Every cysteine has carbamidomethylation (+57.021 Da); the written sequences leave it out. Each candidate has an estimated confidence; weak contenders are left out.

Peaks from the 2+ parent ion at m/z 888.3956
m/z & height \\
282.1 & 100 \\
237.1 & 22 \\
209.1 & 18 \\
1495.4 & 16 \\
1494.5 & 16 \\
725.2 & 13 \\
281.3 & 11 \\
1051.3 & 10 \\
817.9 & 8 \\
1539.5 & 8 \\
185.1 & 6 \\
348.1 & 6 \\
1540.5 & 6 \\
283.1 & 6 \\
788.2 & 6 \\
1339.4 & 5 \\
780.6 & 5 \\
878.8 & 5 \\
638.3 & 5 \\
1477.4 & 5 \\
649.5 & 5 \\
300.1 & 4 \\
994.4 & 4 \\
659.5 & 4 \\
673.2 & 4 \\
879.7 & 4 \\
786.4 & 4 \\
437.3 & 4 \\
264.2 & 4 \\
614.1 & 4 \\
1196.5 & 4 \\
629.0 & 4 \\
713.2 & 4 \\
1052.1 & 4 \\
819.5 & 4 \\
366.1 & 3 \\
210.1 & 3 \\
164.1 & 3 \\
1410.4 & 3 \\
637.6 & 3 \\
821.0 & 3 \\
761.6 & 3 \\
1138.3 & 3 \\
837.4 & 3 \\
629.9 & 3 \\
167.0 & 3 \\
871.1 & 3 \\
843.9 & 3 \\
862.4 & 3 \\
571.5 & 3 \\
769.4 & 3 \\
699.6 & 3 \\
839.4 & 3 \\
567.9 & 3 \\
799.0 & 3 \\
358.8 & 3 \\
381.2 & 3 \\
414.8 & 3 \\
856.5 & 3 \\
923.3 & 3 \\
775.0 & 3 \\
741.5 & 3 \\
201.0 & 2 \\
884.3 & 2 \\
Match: HVEASGGSGPGDSGPSDPR[Label:13C(6)15N(4)] (0.99)
Formula: C64[13C]6H108N20[15N]4O30
Explained intensity: 56%
Bonds covered: 5 of 18
From protein: Zinc finger CCCH domain-containing protein 4 (ZC3H4, Q9UPT8)
Precursor neutral mass: 1774.777 Da
Order taken from the database: H1-V2, A4-G9, P10-D17
Peak labels:
282.1 → y2+
237.1 → b2+
209.1 → a2+
1495.4 → b17+ M+1
1494.5 → b17+
725.2 → b8+ or y7+
1051.3 → b12+ or y11+
1539.5 → y17+
185.1 → y1+
348.1 → b3-H2O+
1540.5 → y17+ M+1
994.4 → y10+
366.1 → b3+
1410.4 → y16+
167.0 → y1-H2O+

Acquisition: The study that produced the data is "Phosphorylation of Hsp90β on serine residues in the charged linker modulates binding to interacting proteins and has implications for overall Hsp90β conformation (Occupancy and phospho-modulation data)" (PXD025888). The sample was taken from Homo sapiens. Mass spectrometer used: Orbitrap Fusion. Fragment m/z values are accurate only to about 0.5.